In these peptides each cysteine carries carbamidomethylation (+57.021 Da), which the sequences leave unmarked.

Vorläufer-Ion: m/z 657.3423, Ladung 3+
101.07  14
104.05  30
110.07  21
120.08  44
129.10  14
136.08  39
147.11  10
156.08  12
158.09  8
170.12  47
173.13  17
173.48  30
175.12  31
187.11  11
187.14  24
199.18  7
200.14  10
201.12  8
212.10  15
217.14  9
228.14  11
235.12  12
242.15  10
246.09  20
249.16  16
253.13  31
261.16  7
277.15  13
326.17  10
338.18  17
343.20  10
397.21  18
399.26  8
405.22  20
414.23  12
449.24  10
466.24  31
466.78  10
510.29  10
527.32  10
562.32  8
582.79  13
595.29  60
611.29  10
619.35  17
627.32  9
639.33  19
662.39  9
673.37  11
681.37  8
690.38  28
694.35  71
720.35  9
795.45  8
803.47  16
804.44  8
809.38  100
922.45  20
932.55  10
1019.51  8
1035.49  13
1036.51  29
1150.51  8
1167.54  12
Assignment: YLQK[+86.0368]AIMNLDVEQYR
How sure: very likely
Other candidates: none in contention
PTMs: hydroxyisobutyrylation on K4; Calculated monoisotopic mass: 1968.9979 Da; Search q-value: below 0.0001; Protein: Glycerol-3-phosphate dehydrogenase, mitochondrial (Gpd2, Q64521); Residues: 121-135; Stretches of unproven order: Y1-L2, N8-L9
Ions assigned: 101.07 = imm Q, 104.05 = imm M, 136.08 = imm Y, 158.09 = y1-NH3, 175.12 = y1, 200.14 = internal NL-CO, 228.14 = internal NL, 242.15 = internal LQ, 246.09 = internal MN, 249.16 = a2, 277.15 = b2, 338.18 = y2, 343.20 = internal QK[+86.0368], 399.26 = internal K[+86.0368]AI, 405.22 = b3, 466.24 = y3, 527.32 = internal LQK[+86.0368]A, 595.29 = y4, 619.35 = b4, 662.39 = a5, 690.38 = b5, 694.35 = y5, 803.47 = b6, 809.38 = y6, 1036.51 = y8, 1150.51 = y9-NH3, 1167.54 = y9

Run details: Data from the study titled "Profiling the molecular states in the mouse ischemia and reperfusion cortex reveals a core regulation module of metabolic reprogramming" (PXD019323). Species sampled: Mus musculus. Digested with trypsin. Fragment spectra were generated by HCD and measured on Q Exactive Plus.